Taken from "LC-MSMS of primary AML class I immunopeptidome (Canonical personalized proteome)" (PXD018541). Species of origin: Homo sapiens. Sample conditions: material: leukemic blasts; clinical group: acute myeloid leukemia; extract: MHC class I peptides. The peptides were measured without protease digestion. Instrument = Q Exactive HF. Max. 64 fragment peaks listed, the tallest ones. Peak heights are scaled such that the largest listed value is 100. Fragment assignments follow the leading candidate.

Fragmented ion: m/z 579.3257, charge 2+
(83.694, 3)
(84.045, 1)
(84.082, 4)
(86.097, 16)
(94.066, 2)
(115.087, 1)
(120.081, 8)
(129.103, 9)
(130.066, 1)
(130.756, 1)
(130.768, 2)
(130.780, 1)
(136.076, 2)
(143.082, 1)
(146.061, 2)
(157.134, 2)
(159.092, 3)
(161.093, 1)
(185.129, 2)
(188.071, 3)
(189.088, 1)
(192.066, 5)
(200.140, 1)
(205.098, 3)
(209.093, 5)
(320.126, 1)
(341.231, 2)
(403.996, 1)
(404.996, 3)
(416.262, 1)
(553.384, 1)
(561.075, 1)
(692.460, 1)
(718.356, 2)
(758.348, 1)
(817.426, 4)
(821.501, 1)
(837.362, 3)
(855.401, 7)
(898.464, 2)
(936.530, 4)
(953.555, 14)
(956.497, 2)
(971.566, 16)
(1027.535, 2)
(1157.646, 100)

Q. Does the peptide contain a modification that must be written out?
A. Nope.

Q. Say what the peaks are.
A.
1157.65,p+
86.10,imm(L/I)
953.56,b8+
936.53,b8-NH3+
817.43,y6+
205.10,y1+
159.09,imm(W)
956.50,y7-NH3+
157.13,a2+
1027.54,y8-NH3+
185.13,b2+
718.36,y5+
341.23,b3+
553.38,b5+
692.46,b6-NH3+
821.50,b7-NH3+
320.13,y2+
84.05,imm(E-H2O)

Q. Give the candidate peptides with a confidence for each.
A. LARVLREDW (confidence 0.99)

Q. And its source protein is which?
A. Kinesin-associated protein 3 (KIFAP3, Q92845), residues 179 to 187.

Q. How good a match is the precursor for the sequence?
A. The theoretical m/z is 579.3249, which gives an error of +1.3 ppm.